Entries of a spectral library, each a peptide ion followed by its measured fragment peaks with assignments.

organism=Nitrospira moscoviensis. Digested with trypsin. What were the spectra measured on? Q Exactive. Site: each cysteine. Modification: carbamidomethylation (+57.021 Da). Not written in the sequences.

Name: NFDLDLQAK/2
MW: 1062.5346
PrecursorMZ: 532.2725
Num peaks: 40
75.259 14
84.045 17 immonium Q-17
84.081 43 immonium K-17
86.097 100 immonium L/I
87.044 23
87.056 21 a1
88.040 40 immonium D
101.071 20 immonium Q
102.055 11
102.091 69
103.039 15
104.053 16
106.119 9
110.071 28
120.080 80 immonium F
123.117 16
129.102 40 y1-18
129.689 11
130.065 32
130.086 9 y1-17
147.113 18 y1
167.055 22
175.118 33
200.271 9
209.050 13
217.096 25
218.150 16 y2
225.042 30
234.122 54 a2
239.094 71
242.147 10
262.118 17 b2
294.223 10
299.059 12
299.822 12
301.037 13
344.142 13 int. DLD
459.291 20 y4
687.395 20 y6
688.754 11
Assignment confidence: 99%

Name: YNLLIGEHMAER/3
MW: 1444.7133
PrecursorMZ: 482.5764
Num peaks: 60
102.091 7
110.071 22 immonium H
114.091 4
115.087 6
119.049 5
120.081 27
129.102 21
130.064 23
130.086 8
131.366 5
136.075 100 immonium Y
143.082 5
143.118 19 int. IG-28
147.112 13
157.133 10
158.094 4 y1-17
159.077 5
159.091 15
161.091 5
170.059 6
171.112 9 int. IG
175.119 21 y1
183.111 10
185.127 8
185.165 8
191.082 5
192.821 5
199.179 16 int. LL-28
200.139 12 int. NL-28
203.118 13
213.158 6
227.174 8 int. LL
228.132 6 int. NL
233.091 23
235.119 7
251.120 9
252.615 5
259.524 4
261.086 6 b2-17
278.112 21 b2
301.046 5
309.617 5
322.151 20 y5^2
346.173 10
351.677 4
375.197 8 y3
415.184 15 y7^2
450.806 5
471.723 8 y8^2
472.221 9 y8^2 13C
506.236 13 y4
507.754 6
547.393 5
643.293 13 y5
778.392 6
829.356 35 y7
836.200 6
849.415 7
942.424 8
1050.628 6
Assignment confidence: 99%

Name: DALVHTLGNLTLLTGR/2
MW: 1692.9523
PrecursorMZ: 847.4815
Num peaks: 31
120.080 42
129.102 21
129.893 15
136.075 23
159.075 16 a2
175.118 33 y1
185.128 18 int. AL
187.071 55 b2
221.803 14
225.040 18
237.133 18 int. VH
239.113 19 int. HT
272.160 17 a3
300.154 100 b3
536.282 22 b5
539.088 15
559.355 16 y5
637.330 21 b6
639.369 42 y12-18^2
648.371 28 y12^2
649.365 17
688.905 21 y13-18^2
718.100 15
859.907 17
864.108 17
944.548 65 y9
1006.606 16
1057.637 72 y10
1158.681 88 y11
1295.731 72 y12
1511.652 22
Assignment confidence: 99%

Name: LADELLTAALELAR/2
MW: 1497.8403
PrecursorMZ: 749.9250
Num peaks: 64
110.071 5
120.080 18
129.102 7
136.075 6
157.133 19 a2
158.092 4 y1-17
159.077 3 int. AD-28
175.118 27 y1
185.127 25 b2
187.071 13 int. AD
197.128 6 int. LT-18
199.179 5 int. LL-28
215.138 7 int. LT
217.081 4 int. DE-28
225.196 4
227.174 9 int. LL
243.111 4
243.133 14 int. EL
245.076 34 int. DE
246.155 7 y2
253.189 6
298.138 3
300.154 28 b3
316.112 20 int. ADE
338.204 5 int. ELL-18
339.202 3
340.149 4 int. DEL-18
356.216 6 int. ELL
357.213 4 int. LTAA
358.160 30 int. DEL
359.238 13 y3
366.163 5
368.217 3
383.186 4
384.176 4
401.200 8 a4
411.185 8 b4-18
413.238 5
428.256 3
429.196 34 b4
471.244 6 int. DELL
486.253 3
488.279 10 y4
496.276 5
497.258 10
512.232 3
514.285 12 a5
524.267 4 b5-18
542.274 10 b5
581.320 3
601.361 15 y5
610.338 4
672.400 33 y6
743.436 44 y7
800.448 6
826.470 3 y8-18
844.484 100 y8
939.544 6
957.568 78 y9
985.516 4
1070.646 24 y10
1199.679 5
1314.720 12 y12
1315.708 6
Assignment confidence: 99%